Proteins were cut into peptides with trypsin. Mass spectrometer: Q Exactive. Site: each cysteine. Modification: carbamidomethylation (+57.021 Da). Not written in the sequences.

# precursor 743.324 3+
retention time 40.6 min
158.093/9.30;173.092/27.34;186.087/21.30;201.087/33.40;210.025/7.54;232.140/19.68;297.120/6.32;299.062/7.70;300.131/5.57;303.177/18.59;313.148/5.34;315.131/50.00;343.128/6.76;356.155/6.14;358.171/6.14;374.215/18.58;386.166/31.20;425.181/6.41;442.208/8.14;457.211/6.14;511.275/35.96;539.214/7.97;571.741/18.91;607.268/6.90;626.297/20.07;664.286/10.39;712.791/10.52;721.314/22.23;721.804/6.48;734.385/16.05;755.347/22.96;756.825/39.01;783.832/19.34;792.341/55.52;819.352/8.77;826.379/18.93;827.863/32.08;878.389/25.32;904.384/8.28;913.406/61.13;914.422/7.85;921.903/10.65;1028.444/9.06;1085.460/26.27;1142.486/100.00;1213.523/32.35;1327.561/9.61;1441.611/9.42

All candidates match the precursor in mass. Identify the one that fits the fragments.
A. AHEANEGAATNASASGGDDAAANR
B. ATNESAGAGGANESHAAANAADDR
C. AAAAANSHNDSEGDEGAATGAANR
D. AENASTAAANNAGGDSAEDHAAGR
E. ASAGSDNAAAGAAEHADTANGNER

D
Matched ions (b and y): 0 for A, 3 for B, 0 for C, 27 for D and 2 for E.

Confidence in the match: 0.99
Annotation: [(158.093, "y1-NH3"), (173.092, "a2"), (186.087, "int(NA)"), (201.087, "b2"), (232.140, "y2"), (297.120, "b3-H2O"), (300.131, "int(ANN)"), (303.177, "y3"), (315.131, "b3"), (358.171, "a4"), (374.215, "y4"), (386.166, "b4"), (457.211, "y9^2+"), (511.275, "y5"), (571.741, "y12^2+"), (607.268, "y13^2+"), (626.297, "y6"), (664.286, "y14^2+"), (712.791, "y15-NH3^2+"), (721.314, "y15^2+"), (755.347, "y7"), (756.825, "y16^2+"), (783.832, "y17-NH3^2+"), (792.341, "y17^2+"), (819.352, "y18-NH3^2+"), (826.379, "y8"), (827.863, "y18^2+"), (878.389, "y19^2+"), (913.406, "y9"), (921.903, "y20^2+"), (1028.444, "y10"), (1085.460, "y11"), (1142.486, "y12"), (1213.523, "y13"), (1327.561, "y14"), (1441.611, "y15")]